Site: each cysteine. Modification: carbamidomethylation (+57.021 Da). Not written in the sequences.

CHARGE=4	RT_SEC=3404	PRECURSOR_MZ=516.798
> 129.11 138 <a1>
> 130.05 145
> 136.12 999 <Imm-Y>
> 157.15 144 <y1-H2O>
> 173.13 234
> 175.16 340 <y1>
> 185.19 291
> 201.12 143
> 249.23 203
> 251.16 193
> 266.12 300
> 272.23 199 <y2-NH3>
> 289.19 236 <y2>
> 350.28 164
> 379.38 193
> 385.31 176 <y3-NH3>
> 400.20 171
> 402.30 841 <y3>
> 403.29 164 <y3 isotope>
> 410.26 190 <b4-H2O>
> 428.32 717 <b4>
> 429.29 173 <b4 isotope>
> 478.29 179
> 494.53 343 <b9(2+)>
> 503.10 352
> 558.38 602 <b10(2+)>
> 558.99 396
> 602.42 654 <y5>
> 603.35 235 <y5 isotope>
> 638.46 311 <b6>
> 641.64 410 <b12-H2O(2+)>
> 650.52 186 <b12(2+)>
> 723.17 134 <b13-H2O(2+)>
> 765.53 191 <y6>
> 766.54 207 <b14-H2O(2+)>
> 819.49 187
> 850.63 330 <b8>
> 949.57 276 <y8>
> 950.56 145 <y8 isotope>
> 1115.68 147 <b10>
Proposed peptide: RLGTPLVIHQPSYSLLNR (confidence 99%)
Mods: none
Elemental formula: C93H154N28O25
Calculated mass: 2063.1640 Da
Matched intensity: 73%
Protein match: Oxidoreductase, aldo/keto reductase family (MSMEI_6564, I7FNY1)
Species: Mycolicibacterium smegmatis
Measured neutral mass: 2063.163 Da
Residues the ladder does not order: R1-T4, P5-L6, V7-I8, P11-S12, S14-L15

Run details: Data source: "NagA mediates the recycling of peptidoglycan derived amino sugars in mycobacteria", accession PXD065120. This one is from Mycolicibacterium smegmatis. Sample conditions: material: whole cells; medium: Middlebrook 7H9; time: mid-exponential phase (OD600 0.8); genotype: wild type. Proteolysis: trypsin. Which instrument? Orbitrap Fusion. Fragment m/z values are accurate only to about 0.5.